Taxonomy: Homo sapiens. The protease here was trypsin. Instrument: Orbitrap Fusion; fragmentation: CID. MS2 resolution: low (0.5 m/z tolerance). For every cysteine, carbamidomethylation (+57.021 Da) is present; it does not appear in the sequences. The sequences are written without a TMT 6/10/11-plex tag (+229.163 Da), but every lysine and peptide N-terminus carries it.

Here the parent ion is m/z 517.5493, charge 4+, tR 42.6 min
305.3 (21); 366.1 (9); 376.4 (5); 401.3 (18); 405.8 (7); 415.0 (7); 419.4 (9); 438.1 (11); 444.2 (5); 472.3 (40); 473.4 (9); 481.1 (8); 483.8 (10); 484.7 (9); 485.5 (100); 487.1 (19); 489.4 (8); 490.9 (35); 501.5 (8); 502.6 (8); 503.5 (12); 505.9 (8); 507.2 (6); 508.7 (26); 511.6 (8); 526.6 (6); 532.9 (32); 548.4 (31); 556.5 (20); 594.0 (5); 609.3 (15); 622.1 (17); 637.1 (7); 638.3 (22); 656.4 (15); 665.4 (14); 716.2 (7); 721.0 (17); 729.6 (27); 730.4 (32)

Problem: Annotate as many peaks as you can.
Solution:
305.3	y5^2+
401.3	y3
419.4	b3^2+
472.3	y4
473.4	y4 isotope
483.8	b4^2+
487.1	y8^2+ or b8^3+
532.9	b9^3+
548.4	b5^2+
556.5	b10^3+
609.3	y5
622.1	b6^2+
656.4	b7-H2O^2+
665.4	b7^2+
721.0	b8-H2O^2+
730.4	b8^2+

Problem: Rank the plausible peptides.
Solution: KIHEEFSEHALLR
Certainty: 99%

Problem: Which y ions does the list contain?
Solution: y3, y4 and y5.